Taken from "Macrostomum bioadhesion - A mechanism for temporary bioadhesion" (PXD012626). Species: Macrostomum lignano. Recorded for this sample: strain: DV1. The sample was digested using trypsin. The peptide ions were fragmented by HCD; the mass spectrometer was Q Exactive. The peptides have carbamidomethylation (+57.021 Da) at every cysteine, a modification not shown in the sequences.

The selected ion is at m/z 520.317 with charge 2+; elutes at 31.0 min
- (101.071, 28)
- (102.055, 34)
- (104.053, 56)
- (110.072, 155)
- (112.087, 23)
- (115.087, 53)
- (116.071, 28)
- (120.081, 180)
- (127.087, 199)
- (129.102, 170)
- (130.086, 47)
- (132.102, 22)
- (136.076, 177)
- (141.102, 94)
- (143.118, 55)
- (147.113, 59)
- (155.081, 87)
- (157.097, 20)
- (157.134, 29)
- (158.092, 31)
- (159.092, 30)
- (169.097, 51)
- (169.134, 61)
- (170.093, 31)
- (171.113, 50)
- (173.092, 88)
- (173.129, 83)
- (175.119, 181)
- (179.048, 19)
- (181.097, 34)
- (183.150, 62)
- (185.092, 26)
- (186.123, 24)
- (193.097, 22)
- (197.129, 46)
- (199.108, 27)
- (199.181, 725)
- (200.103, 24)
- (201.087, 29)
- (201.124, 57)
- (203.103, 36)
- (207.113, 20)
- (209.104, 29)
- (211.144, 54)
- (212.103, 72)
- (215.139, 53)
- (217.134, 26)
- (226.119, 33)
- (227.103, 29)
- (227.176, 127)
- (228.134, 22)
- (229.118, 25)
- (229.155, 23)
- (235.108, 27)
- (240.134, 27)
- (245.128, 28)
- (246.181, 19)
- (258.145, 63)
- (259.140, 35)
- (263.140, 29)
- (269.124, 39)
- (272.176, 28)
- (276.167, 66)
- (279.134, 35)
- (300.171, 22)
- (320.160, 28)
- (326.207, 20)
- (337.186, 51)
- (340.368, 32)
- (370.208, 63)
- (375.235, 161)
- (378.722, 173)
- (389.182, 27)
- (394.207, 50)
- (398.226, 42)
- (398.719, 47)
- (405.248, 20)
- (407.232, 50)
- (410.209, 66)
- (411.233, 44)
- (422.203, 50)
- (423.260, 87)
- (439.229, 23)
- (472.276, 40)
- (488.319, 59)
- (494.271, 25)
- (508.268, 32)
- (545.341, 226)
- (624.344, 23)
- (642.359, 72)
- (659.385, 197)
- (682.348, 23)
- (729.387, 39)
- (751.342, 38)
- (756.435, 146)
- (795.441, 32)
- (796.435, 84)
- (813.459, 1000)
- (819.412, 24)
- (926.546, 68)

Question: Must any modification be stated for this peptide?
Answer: No modifications to list.

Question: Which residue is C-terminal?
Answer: Arginine (R).

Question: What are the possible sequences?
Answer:
  IIGPNGLVTR (prob. 0.99)

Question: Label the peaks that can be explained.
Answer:
mz,ion
112.087,immonium R-NH3
127.087,GP-CO internal
143.118,IG-CO internal
155.081,GP internal
158.092,y1-NH3
171.113,IG internal
173.129,VT-CO internal
175.119,y1
199.181,a2
201.124,VT internal
212.103,PN internal
227.176,b2
259.140,y2-NH3
269.124,GPN internal
276.167,y2
370.208,y7-NH3 2+
375.235,y3
378.722,y7 2+
398.226,y8-H2O 2+
398.719,y8-NH3 2+
407.232,y8 2+
488.319,y4
545.341,y5
642.359,y6-NH3
659.385,y6
756.435,y7
795.441,y8-H2O
796.435,y8-NH3
813.459,y8
926.546,y9